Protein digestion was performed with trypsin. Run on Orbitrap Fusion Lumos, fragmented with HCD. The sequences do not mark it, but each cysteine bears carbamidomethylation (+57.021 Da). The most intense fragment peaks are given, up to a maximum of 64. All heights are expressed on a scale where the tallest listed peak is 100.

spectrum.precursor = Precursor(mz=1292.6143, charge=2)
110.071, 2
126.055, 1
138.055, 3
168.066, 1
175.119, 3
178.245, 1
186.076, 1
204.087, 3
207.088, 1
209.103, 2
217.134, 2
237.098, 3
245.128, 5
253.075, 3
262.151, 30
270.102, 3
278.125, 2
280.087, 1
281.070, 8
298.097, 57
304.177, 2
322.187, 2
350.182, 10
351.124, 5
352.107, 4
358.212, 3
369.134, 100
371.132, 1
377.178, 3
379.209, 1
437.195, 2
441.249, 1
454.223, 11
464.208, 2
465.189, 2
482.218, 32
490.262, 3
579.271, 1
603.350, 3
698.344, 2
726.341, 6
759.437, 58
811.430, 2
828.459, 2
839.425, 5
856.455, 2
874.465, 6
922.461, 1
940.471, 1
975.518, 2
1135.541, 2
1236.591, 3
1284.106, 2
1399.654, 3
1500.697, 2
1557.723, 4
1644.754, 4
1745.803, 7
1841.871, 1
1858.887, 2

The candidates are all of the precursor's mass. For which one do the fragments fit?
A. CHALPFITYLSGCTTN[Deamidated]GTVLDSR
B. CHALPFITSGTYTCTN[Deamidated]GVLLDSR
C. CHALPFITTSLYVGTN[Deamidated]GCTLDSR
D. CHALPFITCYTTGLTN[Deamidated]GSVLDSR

B, CHALPFITSGTYTCTN[Deamidated]GVLLDSR.

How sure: very high
Peak assignments: [(110.071, "H immonium"), (175.119, "y1+"), (209.103, "internal HA"), (217.134, "internal PF-CO"), (245.128, "internal PF"), (262.151, "y2+"), (270.102, "a2+"), (280.087, "b2-H2O+"), (298.097, "b2+"), (322.187, "internal HAL"), (351.124, "b3-H2O+"), (358.212, "internal LPF"), (369.134, "b3+"), (377.178, "y3+"), (454.223, "a4+"), (464.208, "b4-H2O+"), (482.218, "b4+"), (490.262, "y4+"), (579.271, "b5+"), (603.350, "y5+"), (698.344, "a6+"), (726.341, "b6+"), (759.437, "y7+"), (811.430, "a7+"), (839.425, "b7+"), (856.455, "y8-H2O+"), (874.465, "y8+"), (922.461, "b8-H2O+"), (940.471, "b8+"), (975.518, "y9+"), (1135.541, "y10+"), (1236.591, "y11+"), (1284.106, "p-NH3++"), (1399.654, "y12+"), (1500.697, "y13+"), (1557.723, "y14+"), (1644.754, "y15+"), (1745.803, "y16+"), (1841.871, "y17-NH3+"), (1858.887, "y17+")]